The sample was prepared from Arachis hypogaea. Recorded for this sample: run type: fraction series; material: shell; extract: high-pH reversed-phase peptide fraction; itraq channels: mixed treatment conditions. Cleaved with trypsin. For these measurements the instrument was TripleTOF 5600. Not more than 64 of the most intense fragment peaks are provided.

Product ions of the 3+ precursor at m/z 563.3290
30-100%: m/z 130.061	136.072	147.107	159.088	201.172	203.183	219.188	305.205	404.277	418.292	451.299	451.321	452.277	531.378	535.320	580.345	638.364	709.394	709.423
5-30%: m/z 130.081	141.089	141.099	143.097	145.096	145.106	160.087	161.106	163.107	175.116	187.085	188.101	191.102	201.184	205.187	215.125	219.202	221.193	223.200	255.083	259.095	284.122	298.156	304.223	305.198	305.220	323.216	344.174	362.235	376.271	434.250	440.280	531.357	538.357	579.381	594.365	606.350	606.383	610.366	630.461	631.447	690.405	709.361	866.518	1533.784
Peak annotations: y1+ = 451.32, b1+ = 452.28, y2+ = 579.38, a2+ = 610.37, b2+ = 638.36, y3-H2O+ = 690.41, b3+ = 709.39
Leading candidate: [+304.2054]-FWAISAEQK[+304.2054] 99%
Theoretical neutral mass: 1686.9555 Da
Precursor mass error: +5.7 ppm
Share of listed intensity explained: 22%
Cleavages seen: 5 of 8
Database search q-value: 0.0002